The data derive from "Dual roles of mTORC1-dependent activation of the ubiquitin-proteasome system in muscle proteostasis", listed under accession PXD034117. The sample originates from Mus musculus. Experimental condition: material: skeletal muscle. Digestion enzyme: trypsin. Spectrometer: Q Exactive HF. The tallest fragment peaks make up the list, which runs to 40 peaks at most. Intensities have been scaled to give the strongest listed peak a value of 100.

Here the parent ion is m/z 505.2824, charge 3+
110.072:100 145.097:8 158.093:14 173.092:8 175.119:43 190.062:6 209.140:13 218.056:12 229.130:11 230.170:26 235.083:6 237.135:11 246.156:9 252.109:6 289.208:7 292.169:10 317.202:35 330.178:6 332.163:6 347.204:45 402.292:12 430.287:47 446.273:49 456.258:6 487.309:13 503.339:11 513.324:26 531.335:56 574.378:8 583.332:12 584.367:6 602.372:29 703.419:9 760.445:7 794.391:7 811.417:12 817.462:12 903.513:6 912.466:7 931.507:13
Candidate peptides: {"[+229.1629]-SLTATGGNHVTAR": "confident"}
Theoretical neutral mass: 1512.8211 Da | Intensity explained: 93% | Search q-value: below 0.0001 | Measured neutral mass: 1512.825 Da
Labelled peaks: 175.119 y1, 246.156 y2, 347.204 y3, 446.273 y4, 583.332 y5, 292.169 y5^2, 811.417 y8, 912.466 y9, 317.202 b1, 430.287 b2, 531.335 b3, 602.372 b4, 703.419 b5, 760.445 b6, 817.462 b7, 931.507 b8, 158.093 y1-NH3, 229.130 y2-NH3, 330.178 y3-NH3, 794.391 y8-NH3, 513.324 b3-H2O, 584.367 b4-H2O, 289.208 a1, 402.292 a2, 503.339 a3, 574.378 a4, 903.513 a8, 145.097 int. TA-CO, 173.092 int. TA, 209.140 int. HV-CO, 237.135 int. HV, 252.109 int. NH, 110.072 imm(H), 230.170 intact tag